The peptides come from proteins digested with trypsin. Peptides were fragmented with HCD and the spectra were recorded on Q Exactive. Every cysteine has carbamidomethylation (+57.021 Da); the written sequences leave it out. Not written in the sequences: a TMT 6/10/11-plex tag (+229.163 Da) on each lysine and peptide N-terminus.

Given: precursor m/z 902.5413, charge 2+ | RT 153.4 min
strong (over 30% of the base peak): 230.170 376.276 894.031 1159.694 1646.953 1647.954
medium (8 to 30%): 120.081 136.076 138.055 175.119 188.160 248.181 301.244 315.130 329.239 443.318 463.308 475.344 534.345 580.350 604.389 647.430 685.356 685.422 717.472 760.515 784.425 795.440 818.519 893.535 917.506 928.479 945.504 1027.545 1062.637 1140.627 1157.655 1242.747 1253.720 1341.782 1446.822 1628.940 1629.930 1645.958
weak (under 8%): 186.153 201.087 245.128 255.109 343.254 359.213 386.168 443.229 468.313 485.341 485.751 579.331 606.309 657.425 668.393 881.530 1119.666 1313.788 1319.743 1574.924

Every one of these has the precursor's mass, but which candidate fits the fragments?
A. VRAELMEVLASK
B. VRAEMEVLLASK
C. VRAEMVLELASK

Best fit: B
How many b and y ions match? 12 for A, 14 for B and 12 for C.

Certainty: 0.99
Matched peaks: 230.170 -> cleaved tag; 301.244 -> a1; 329.239 -> b1; 376.276 -> y1; 463.308 -> y2; 468.313 -> b2-NH3; 485.341 -> b2; 534.345 -> y3; 579.331 -> b8++; 647.430 -> y4; 657.425 -> a4; 668.393 -> b4-NH3; 685.422 -> b4; 760.515 -> y5; 893.535 -> parent-H2O++; 894.031 -> parent-NH3++; 917.506 -> a6; 928.479 -> b6-NH3; 945.504 -> b6; 1027.545 -> b7-NH3; 1119.666 -> y8; 1140.627 -> b8-NH3; 1157.655 -> b8; 1253.720 -> b9-NH3; 1313.788 -> a10; 1319.743 -> y10; 1341.782 -> b10